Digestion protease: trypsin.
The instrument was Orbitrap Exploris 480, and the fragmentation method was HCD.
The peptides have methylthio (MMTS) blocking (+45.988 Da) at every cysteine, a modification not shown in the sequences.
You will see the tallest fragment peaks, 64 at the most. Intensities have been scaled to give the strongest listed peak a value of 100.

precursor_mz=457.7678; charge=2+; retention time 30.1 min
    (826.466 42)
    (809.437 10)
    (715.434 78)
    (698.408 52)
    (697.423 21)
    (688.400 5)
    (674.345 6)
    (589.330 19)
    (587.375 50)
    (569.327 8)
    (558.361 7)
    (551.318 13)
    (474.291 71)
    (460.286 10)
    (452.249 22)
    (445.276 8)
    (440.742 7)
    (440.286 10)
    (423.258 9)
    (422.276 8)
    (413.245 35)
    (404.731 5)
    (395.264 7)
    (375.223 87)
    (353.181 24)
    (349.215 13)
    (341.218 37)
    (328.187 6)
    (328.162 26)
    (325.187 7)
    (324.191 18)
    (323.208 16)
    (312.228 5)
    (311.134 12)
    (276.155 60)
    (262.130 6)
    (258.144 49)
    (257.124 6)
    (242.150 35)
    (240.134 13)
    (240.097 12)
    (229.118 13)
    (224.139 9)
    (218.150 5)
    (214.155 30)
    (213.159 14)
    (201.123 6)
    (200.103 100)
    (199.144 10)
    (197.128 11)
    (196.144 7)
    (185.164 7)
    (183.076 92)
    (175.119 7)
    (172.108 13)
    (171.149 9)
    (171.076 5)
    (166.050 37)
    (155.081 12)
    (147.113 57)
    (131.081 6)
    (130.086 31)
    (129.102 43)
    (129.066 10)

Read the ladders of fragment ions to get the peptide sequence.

The precursor appears at m/z 457.7678 with charge 2+; its neutral mass is 913.521 Da.

y ions in order from the C-terminus, measured from water plus a proton (19.018):
y1 147.113: +128.095 = K
y2 276.155: +129.042 = E
y3 375.223: +99.068 = V
y4 474.291: +99.068 = V
y5 587.375: +113.084 = L/I
y6 715.434: +128.059 = Q
Last y -> MH+ (whole peptide): 199.09 = a gap, perhaps A + Q

b series, N-terminal end first, starting from the mass of a proton (1.007):
b2 200.103: +199.096 = a gap, perhaps A + Q
b3 328.162: +128.059 = Q

Putting the steps together: <gap 199.096>QLVVEK. This is not a full sequence. Mass does not tell L from I, so L stands for either.

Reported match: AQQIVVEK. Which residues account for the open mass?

- AQ: calculated 199.096, observed 199.096
The whole peptide comes to 913.523 Da, against 913.521 measured.

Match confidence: 99%
Peak labels: y1-H2O 129.102, y1-NH3 130.086, y1 147.113, VV-CO internal 171.149, a2 172.108, b2-NH3 183.076, IV-CO internal 185.164, VV internal 199.144, b2 200.103, VE-CO internal 201.123, IV internal 213.159, QI-CO internal 214.155, VE internal 229.118, QI internal 242.150, QQ internal 257.124, y2-H2O 258.144, y2 276.155, b3-NH3 311.134, IVV internal 312.228, b3 328.162, VVE internal 328.187, QIV internal 341.218, y6-H2O²⁺ 349.215, y3 375.223, y7-H2O²⁺ 413.245, QIVV internal 440.286, y4 474.291, y5 587.375, y6-H2O 697.423, y6-NH3 698.408, y6 715.434, y7-NH3 826.466